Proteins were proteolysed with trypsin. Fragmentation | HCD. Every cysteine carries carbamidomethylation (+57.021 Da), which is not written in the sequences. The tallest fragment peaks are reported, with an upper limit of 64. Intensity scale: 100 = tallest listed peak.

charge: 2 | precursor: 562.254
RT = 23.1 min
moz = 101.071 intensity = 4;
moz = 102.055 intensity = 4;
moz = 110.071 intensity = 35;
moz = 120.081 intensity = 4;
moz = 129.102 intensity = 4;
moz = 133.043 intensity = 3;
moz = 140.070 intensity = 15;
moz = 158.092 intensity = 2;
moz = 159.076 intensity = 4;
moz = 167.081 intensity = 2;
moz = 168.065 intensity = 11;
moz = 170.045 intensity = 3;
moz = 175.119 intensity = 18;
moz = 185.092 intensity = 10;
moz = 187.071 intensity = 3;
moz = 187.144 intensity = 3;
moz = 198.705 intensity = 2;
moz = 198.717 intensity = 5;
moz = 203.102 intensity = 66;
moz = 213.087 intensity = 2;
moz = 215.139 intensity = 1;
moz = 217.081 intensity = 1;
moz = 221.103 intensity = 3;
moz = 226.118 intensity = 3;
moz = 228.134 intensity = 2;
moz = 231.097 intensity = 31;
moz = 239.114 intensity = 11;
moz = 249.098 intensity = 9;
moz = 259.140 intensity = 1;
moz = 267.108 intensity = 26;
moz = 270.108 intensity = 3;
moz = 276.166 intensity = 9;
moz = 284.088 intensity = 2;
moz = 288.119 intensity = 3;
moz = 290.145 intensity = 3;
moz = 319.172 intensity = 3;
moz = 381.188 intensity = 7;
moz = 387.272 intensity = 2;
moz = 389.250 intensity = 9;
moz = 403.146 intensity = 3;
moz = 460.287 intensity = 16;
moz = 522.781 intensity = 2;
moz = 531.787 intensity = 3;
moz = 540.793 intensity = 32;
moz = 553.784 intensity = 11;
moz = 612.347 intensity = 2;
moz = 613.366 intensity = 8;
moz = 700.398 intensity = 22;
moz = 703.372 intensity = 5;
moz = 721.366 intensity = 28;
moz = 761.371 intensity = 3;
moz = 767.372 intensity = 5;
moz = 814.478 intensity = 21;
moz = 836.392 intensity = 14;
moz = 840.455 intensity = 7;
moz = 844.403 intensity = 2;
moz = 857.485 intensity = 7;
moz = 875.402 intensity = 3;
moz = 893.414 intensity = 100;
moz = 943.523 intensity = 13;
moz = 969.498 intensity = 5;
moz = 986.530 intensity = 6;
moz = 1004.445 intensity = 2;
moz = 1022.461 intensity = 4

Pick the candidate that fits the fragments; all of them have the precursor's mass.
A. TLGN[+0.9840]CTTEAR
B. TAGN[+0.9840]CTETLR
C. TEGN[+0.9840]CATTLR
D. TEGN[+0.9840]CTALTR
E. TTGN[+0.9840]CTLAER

(D)
b and y ions matched to peaks: 3 for A, 3 for B, 9 for C, 11 for D and 3 for E.

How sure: high, 99%
Assigned peaks:
102.06 Imm-E
133.04 Imm-C(cam)
158.09 y1-NH3
159.08 internal-EG-CO
175.12 y1
187.07 internal-EG
187.14 internal-LT-CO
203.10 a2
213.09 b2-H2O
215.14 internal-LT
231.10 b2
259.14 y2-NH3
270.11 b3-H2O
276.17 y2
288.12 b3
389.25 y3
403.15 b4
460.29 y4
721.37 y6
836.39 y7
875.40 y8-H2O
893.41 y8
1004.45 y9-H2O
1022.46 y9